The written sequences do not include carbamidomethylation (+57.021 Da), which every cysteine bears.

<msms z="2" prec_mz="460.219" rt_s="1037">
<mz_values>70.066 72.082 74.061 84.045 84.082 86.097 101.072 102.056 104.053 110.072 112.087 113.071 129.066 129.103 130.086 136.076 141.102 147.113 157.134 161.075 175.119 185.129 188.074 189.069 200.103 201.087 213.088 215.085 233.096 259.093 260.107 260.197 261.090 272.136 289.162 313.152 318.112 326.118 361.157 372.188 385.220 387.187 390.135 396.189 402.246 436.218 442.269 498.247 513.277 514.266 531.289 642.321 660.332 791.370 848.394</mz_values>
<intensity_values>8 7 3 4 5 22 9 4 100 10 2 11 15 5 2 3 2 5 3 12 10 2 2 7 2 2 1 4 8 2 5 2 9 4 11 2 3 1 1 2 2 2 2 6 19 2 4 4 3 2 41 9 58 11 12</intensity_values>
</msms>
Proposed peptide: AGMEELNR (99%)
Modified residues: none; Elemental formula: C36H62N12O14S; Calculated monoisotopic mass: 918.4229 Da; Cleavages seen: 7 of 7; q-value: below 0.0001; Taxon: Photorhabdus laumondii; Order not shown by the fragments: none
Fragment assignments: 104.053 (imm M) | 660.332 (y5) | 531.289 (y4) | 86.097 (imm L/I) | 402.246 (y3) | 129.066 (b2) | 848.394 (y7) | 161.075 (GM-CO internal) | 289.162 (y2) | 791.370 (y6) | 175.119 (y1) | 642.321 (y5-H2O) | 261.090 (ME internal) | 101.072 (a2) | 233.096 (ME-CO internal) | 189.069 (GM internal) | 396.189 (y6++) | 260.107 (b3) | 272.136 (y2-NH3) | 102.056 (imm E) | 84.045 (imm E-H2O) | 513.277 (y4-H2O) | 318.112 (GME internal) | 259.093 (EE internal) | 112.087 (imm R-NH3) | 387.187 (y6-H2O++) | 514.266 (y4-NH3) | 390.135 (MEE internal) | 385.220 (y3-NH3)

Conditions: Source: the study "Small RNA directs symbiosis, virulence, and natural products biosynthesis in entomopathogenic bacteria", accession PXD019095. Species: Photorhabdus laumondii. The proteins underwent trypsin digestion. The measurements were made on Q Exactive.